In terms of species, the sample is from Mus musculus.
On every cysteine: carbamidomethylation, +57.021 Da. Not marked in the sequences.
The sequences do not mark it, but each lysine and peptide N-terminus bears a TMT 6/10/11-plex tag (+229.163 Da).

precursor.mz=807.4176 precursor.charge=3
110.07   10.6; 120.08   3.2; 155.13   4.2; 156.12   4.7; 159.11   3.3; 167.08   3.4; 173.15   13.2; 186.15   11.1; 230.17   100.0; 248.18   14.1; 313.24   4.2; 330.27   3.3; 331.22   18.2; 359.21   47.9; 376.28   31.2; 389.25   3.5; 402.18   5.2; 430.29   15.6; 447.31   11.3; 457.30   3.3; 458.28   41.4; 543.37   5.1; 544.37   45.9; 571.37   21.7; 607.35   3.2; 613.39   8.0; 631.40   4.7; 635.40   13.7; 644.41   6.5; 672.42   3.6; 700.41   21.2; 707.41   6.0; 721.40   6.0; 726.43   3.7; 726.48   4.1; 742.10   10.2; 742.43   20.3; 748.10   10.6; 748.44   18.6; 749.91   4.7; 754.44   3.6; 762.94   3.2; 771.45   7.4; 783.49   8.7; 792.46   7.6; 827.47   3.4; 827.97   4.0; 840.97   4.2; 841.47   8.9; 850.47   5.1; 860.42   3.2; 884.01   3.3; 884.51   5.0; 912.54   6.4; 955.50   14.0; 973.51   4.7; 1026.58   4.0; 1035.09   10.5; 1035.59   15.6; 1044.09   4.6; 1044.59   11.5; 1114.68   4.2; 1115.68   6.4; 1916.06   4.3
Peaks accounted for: y1 +K 376.28 | y2 +A 447.31 | y3 +P 544.37 | b1 +E 359.21 | b2 +V 458.28 | b3 +I 571.37 | b4 +E 700.41 | b5 +A 771.45 | y4-H3PO4 613.39 | y5-H3PO4 726.48 | y6-H3PO4 783.49 | y7-H3PO4 912.54 | y8-H3PO4++ 635.40 | b7-H3PO4 955.50 | b9-H3PO4++ 721.40 | b10-H3PO4++ 749.91 | a1 331.22 | a2 430.29 | a3 543.37 | a4 672.42 | whole tag 230.17
Suggested sequence: EVIEAS[Phospho]DKEGLS[Phospho]PAK - very strong
Mods: phosphorylation on S6 and phosphorylation on S12 | Elemental formula: C91[13C]12H175N20[15N]3O38P2 | Protein match: Serine/threonine-protein kinase PRP4 homolog (Prp4k, Q61136) | Residues: 83-97 | Species: Mus musculus | Precursor neutral mass: 2419.231 Da | Order not shown by the fragments: S6-S12